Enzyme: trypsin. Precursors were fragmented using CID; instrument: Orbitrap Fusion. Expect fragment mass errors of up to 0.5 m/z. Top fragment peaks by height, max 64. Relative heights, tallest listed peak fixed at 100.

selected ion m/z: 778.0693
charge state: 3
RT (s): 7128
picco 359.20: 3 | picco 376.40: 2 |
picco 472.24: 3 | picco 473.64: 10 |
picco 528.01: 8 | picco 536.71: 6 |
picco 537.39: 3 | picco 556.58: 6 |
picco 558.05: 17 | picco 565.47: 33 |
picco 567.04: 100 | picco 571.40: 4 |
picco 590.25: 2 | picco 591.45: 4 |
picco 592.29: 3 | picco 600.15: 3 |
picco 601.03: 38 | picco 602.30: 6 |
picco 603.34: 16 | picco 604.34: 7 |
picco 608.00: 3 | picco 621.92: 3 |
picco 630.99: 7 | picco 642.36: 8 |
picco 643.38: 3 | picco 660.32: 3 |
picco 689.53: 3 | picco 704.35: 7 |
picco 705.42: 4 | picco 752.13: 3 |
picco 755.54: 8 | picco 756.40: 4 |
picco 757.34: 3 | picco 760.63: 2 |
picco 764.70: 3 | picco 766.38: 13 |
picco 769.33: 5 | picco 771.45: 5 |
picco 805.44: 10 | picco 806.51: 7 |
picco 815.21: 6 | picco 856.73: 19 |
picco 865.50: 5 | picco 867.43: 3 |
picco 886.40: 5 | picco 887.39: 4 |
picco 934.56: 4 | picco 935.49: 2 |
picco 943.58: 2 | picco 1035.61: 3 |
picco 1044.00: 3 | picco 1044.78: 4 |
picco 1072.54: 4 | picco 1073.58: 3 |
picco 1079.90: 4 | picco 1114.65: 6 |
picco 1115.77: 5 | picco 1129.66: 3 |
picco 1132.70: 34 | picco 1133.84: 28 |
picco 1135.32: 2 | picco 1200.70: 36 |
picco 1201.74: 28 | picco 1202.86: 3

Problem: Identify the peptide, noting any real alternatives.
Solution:
1. [+229.1629]-VELAEDGEGAPTETTPFLAR, 99%

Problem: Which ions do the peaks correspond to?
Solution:
ion	m/z
y3	359.20
y10-H2O^2	558.05
b9^2	565.47
y10^2	567.04
b3	571.40
b10^2	601.03
y11^2	602.30
y5	603.34
y5 13C	604.34
y12^2	630.99
b4	642.36
b4 13C	643.38
y6	704.35
y6 13C	705.42
b13-H2O^2	755.54
b5	771.45
y7	805.44
y7 13C	806.51
b15-H2O^2	856.73
b15^2	865.50
b6	886.40
y8	934.56
y8 13C	935.49
b7	943.58
y9	1035.61
b18^2	1044.00
b8	1072.54
b8 13C	1073.58
b9	1129.66
y10	1132.70
y10 13C	1133.84
b10	1200.70
b10 13C	1201.74

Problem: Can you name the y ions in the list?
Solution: y3, y5, y6, y7, y8, y9, y10, y11 and y12.

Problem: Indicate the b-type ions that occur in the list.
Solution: b3, b4, b5, b6, b7, b8, b9, b10, b15 and b18.

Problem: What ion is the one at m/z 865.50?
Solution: The peak at m/z 865.50 is assigned to b15^2, which represents the first 15 residues (VELAEDGEGAPTETT), charge 2+.